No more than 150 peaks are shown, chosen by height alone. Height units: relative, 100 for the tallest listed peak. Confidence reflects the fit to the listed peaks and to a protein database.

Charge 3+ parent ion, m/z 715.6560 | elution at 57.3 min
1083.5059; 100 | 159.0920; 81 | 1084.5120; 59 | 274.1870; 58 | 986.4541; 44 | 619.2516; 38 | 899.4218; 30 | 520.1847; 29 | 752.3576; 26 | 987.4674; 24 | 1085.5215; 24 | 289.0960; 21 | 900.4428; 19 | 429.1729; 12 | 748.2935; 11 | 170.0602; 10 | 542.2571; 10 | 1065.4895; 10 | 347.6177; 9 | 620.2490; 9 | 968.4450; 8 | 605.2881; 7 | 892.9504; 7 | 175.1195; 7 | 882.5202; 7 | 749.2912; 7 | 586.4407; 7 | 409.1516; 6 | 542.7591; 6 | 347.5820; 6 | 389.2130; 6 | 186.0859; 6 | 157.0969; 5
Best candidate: [Carbamidomethyl]-SSC[Carbamidomethyl]QVEQWPSFFSEDVR [more likely than not]
Measured neutral mass: 2143.946 Da
Fragment assignments: 159.0920: imm(W); 175.1195: y1; 274.1870: y2; 289.0960: internal C[Carbamidomethyl]Q; 389.2130: y3; 520.1847: b4; 542.2571: y9²⁺; 542.7591: y9²⁺ iso1; 605.2881: y5; 619.2516: b5; 748.2935: b6; 749.2912: b6 iso1; 752.3576: y6; 899.4218: y7; 968.4450: y8-H2O; 986.4541: y8; 1065.4895: y9-H2O; 1083.5059: y9; 1084.5120: y9 iso1; 1085.5215: y9 iso2

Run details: Species sampled: Mus musculus. Protease: trypsin. What were the spectra measured on? Q Exactive.